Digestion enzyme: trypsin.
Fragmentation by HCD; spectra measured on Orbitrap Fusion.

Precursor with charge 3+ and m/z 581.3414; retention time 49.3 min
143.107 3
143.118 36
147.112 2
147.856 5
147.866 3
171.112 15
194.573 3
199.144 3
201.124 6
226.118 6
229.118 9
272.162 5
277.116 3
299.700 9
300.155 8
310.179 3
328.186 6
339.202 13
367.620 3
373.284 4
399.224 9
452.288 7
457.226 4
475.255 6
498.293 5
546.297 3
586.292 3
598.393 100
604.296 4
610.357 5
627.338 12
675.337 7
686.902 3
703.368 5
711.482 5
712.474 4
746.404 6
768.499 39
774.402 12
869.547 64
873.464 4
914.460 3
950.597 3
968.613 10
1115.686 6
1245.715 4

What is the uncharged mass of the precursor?
1741.002 Da, i.e. (m/z − 1.00728) × 3.

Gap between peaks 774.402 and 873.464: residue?
The spacing of 99.062 matches valine (V), whose residue mass is 99.068.

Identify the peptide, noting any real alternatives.
GIEVVEFVTGIPQLLK
Certainty: 99%

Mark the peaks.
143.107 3 ?
143.118 36 a2
147.112 2 y1
147.856 5 ?
147.866 3 ?
171.112 15 b2
194.573 3 ?
199.144 3 internal VV
201.124 6 internal VT
226.118 6 internal PQ
229.118 9 internal EV
272.162 5 a3
277.116 3 internal EF
299.700 9 y5(2+)
300.155 8 b3
310.179 3 internal EVV-18
328.186 6 internal EVV
339.202 13 internal IPQ
367.620 3 ?
373.284 4 y3
399.224 9 b4
452.288 7 internal IPQL
457.226 4 internal EVVE
475.255 6 internal VVEF
498.293 5 b5
546.297 3 ?
586.292 3 ?
598.393 100 y5
604.296 4 ?
610.357 5 ?
627.338 12 b6
675.337 7 ?
686.902 3 ?
703.368 5 ?
711.482 5 y6
712.474 4 ?
746.404 6 a7
768.499 39 y7
774.402 12 b7
869.547 64 y8
873.464 4 b8
914.460 3 ?
950.597 3 y9-18
968.613 10 y9
1115.686 6 y10
1245.715 4 ?

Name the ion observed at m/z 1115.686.
The peak at m/z 1115.686 belongs to y10, i.e. the last 10 residues (FVTGIPQLLK), charge 1+.

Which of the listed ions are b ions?
b2, b3, b4, b5, b6, b7 and b8.

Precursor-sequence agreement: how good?
That is an error of -0.1 ppm, since the calculated m/z is 581.3415.

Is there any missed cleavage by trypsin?
None.